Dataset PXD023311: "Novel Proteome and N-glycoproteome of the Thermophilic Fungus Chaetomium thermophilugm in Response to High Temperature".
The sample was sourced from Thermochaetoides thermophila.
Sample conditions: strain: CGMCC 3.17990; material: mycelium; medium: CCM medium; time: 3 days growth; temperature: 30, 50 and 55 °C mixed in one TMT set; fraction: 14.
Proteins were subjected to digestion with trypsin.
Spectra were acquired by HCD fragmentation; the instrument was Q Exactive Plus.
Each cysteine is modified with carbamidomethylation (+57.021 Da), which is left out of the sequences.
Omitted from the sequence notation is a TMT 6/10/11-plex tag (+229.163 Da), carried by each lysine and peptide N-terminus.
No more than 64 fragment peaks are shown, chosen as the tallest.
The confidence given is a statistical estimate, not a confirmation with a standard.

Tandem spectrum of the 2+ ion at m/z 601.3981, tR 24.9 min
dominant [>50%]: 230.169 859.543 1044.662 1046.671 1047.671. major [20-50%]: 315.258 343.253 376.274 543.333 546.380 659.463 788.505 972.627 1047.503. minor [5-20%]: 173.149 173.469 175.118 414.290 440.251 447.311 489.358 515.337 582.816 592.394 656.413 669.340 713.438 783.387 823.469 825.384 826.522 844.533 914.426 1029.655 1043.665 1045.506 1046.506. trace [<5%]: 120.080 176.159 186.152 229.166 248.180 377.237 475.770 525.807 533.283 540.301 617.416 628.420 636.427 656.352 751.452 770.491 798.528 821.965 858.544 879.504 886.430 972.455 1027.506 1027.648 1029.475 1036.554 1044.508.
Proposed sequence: IAELGLK [near certain]
Mods: only the fixed ones
Chemical formula: C50[13C]8H102N10[15N]2O14
Calculated mass: 1200.7848 Da
Mass error: -2.6 ppm
Bond coverage: 6 of 6
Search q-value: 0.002
Protein match: alanine--glyoxylate transaminase (CTHT_0002380, G0RZB6)
Protein's organism: Chaetomium thermophilum
Annotated peaks: intact tag (230.169) | a1 (315.258) | b1 (343.253) | y1 (376.274) | b2 (414.290) | y2 (489.358) | a3 (515.337) | b3 (543.333) | y3 (546.380) | p-H2O²⁺ (592.394) | a4 (628.420) | b4 (656.413) | y4 (659.463) | b5 (713.438) | y5-H2O (770.491) | y5 (788.505) | a6 (798.528) | b6 (826.522) | y6 (859.543)
Likely also present: FYENMLR (2+, m/z 601.31): y1 (175.118) | y4 (533.283) | b2 (540.301) | b3 (669.340) | b4 (783.387) | y6 (825.384) | b5 (914.426) | b6 (1027.506)